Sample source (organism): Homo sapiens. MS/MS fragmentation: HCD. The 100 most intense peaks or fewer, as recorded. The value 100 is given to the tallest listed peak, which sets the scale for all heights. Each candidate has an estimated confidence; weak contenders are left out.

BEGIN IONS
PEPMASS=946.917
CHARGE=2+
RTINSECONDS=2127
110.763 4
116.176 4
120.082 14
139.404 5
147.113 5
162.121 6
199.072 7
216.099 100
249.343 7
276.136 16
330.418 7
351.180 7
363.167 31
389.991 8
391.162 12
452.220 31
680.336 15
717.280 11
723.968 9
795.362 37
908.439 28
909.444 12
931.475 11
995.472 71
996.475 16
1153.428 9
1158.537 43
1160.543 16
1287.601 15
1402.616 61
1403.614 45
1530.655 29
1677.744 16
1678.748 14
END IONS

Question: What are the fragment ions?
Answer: 147.113 is y1 +K; 452.220 is y4 +M(+15.99)AS; 680.336 is y6 +EV; 795.362 is y7 +D; 908.439 is y8 +L; 995.472 is y9 +S; 1158.537 is y10 +Y; 1287.601 is y11 +E; 1402.616 is y12 +D; 1530.655 is y13 +Q; 1677.744 is y14 +F; 216.099 is b2 +SQ; 363.167 is b3 +F; 931.475 is y9-CH4SO; 199.072 is b2-NH3; 717.280 is b6-H2O; 276.136 is internal-QF; 391.162 is internal-FQD; 120.082 is immonium F; 909.444 is y8 M+1; 996.475 is y9 M+1; 1403.614 is y12 M+1; 1678.748 is y14 M+1

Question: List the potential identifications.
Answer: SQFQDEYSLDEVM(+15.99)ASK, 99%

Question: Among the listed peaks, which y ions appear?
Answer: y1, y4, y6, y7, y8, y9, y10, y11, y12, y13 and y14.